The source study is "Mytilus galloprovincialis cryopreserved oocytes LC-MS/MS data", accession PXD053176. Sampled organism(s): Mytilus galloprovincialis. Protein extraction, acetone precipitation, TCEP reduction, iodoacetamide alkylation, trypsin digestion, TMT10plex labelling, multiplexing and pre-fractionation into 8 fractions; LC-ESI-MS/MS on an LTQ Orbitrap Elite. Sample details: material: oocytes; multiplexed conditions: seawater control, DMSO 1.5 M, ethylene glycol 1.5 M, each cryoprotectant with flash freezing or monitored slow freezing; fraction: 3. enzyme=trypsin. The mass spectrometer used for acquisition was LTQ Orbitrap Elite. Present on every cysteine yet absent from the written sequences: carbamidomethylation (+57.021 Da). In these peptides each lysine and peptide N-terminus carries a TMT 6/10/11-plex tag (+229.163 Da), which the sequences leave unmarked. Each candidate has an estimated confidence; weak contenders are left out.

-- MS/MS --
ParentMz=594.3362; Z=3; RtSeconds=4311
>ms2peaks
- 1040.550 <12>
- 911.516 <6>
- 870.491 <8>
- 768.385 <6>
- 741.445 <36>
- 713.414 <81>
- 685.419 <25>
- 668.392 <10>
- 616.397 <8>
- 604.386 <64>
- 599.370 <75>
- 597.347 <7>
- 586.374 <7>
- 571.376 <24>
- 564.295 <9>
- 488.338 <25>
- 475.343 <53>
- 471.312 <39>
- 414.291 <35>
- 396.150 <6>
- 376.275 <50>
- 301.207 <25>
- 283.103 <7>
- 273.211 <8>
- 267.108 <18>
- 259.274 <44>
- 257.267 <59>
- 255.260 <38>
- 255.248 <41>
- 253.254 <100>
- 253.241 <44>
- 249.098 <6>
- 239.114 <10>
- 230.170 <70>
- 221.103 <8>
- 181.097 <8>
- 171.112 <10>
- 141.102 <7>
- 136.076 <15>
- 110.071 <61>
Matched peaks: 376.275 (y1 +K); 475.343 (y2 +V); 604.386 (y3 +E); 741.445 (y4 +H); 870.491 (y5 +E); 301.207 (b1 +A); 414.291 (b2 +L); 471.312 (b3 +G); 599.370 (b4 +Q); 713.414 (b5 +N); 911.516 (b7 +PT); 1040.550 (b8 +E); 586.374 (y3-H2O); 273.211 (a1); 571.376 (a4); 685.419 (a5); 171.112 (LG internal); 239.114 (EH-CO internal); 249.098 (EH-H2O internal); 267.108 (EH internal); 396.150 (EHE internal); 110.071 (H immonium); 230.170 (intact tag)
ID: ALGQNPTEHEVK [almost certain, 99%]
Mods: only the fixed ones
Monoisotopic mass: 1779.9885 Da
Error: -1.0 ppm
Bond coverage: 10 of 11
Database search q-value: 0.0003
From protein: Sulfhydryl light chain (MGAL_10B060016, A0A8B6FY03)
Organism: Mytilus galloprovincialis
Observed mass: 1779.987 Da
Order taken from the database: P6-T7